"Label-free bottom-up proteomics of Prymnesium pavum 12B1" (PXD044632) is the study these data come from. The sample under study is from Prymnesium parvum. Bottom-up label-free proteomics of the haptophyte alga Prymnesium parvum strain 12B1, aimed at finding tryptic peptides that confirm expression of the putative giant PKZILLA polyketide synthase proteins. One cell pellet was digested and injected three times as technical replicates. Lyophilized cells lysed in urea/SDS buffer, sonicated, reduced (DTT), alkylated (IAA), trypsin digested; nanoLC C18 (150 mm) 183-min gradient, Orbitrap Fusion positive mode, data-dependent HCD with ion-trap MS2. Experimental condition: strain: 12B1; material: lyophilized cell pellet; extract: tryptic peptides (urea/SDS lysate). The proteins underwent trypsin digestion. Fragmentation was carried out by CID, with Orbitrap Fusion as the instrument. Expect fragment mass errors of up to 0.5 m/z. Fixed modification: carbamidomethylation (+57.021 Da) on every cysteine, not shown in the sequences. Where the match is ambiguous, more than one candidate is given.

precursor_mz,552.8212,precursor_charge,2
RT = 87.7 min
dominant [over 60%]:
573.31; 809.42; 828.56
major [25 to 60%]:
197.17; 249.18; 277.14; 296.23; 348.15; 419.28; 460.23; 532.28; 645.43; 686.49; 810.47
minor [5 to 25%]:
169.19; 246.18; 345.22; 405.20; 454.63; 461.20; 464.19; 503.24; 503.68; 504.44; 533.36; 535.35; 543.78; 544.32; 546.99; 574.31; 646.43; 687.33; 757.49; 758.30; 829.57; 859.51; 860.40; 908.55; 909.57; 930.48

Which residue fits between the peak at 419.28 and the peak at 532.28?
It works out to 113.00, which fits leucine or isoleucine (L/I) (residue mass 113.08).

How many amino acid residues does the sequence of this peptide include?
Peptide length = 10 residues.

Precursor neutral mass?
Taking the proton mass 1.00728 off the m/z and then multiplying by 2 gives 1103.628 Da.

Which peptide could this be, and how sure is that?
LYAAILDVAR
Estimated probability: 99%

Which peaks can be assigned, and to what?
573.31 is y5+, 828.56 is y8+, 532.28 is b5+, 460.23 is y4+, 249.18 is a2+, 277.14 is b2+, 686.49 is y6+, 645.43 is b6+, 419.28 is b4+, 348.15 is b3+, 829.57 is y8+ 13C, 757.49 is y7+, 574.31 is y5+ 13C, 533.36 is b5+ 13C, 543.78 is precursor-H2O++, 687.33 is y6+ 13C, 246.18 is y2+, 461.20 is y4+ 13C, 646.43 is b6+ 13C, 930.48 is b9+, 859.51 is b8+, 758.30 is y7+ 13C, 345.22 is y3+